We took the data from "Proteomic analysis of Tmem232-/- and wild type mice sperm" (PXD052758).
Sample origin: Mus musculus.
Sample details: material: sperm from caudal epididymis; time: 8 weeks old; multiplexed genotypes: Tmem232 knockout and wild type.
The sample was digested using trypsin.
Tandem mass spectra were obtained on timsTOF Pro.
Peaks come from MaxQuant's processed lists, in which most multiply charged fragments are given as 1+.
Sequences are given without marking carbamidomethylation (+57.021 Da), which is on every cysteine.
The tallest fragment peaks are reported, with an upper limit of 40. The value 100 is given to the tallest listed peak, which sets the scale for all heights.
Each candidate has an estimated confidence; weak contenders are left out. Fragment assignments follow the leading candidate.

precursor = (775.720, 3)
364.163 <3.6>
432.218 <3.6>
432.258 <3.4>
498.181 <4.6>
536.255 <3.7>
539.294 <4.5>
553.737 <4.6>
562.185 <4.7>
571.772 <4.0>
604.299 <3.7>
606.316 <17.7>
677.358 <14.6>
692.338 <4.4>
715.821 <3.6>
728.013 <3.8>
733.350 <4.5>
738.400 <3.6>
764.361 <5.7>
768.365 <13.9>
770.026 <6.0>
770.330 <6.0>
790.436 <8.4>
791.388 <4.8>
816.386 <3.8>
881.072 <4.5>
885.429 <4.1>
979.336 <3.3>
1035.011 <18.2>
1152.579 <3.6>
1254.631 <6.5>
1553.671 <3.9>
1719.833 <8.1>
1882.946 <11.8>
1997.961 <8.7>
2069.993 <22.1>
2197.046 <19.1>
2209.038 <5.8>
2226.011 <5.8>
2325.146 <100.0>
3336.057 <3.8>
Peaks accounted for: 432.258 [y4], 606.316 [y6], 677.358 [y7], 692.338 [y13^2+], 768.365 [b13^2+], 790.436 [y8], 816.386 [b14-NH3^2+], 885.429 [y16^2+], 1035.011 [y19^2+], 1254.631 [y12], 1719.833 [b15], 1882.946 [y17], 1997.961 [y18], 2197.046 [y20], 2325.146 [precursor]
Potential peptides:
  KQADLEKEELAEELASSLSGR + a sodium ion in place of a proton (+21.982 Da) (site open), 0.90
Source protein: Myosin-11 (Myh11, O08638) | Organism: Mus musculus